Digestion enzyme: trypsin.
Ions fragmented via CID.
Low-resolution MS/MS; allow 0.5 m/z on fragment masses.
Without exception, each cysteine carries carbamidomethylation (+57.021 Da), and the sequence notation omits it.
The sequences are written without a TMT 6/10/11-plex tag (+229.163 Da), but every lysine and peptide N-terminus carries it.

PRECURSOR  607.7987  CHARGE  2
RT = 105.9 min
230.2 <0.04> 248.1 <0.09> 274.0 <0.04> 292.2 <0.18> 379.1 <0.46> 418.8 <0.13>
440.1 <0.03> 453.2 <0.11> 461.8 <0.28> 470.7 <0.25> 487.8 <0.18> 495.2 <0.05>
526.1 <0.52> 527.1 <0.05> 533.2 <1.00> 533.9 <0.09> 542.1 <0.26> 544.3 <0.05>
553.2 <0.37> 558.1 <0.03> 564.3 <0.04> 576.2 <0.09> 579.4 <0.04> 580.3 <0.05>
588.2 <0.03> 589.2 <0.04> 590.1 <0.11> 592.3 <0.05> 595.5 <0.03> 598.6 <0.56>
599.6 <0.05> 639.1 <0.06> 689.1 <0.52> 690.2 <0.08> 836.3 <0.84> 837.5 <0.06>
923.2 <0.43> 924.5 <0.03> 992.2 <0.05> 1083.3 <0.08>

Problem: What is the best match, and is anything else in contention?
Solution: CWIFSCL (prob. 99%)

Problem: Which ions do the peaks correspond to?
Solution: 274.0 is y2-H2O; 292.2 is y2; 379.1 is y3; 526.1 is y4; 527.1 is y4 13C; 558.1 is b2-H2O; 576.2 is b2; 598.6 is precursor-H2O^2; 639.1 is y5; 689.1 is b3; 690.2 is b3 13C; 836.3 is b4; 923.2 is b5; 1083.3 is b6

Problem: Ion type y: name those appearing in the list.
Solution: y2, y3, y4 and y5.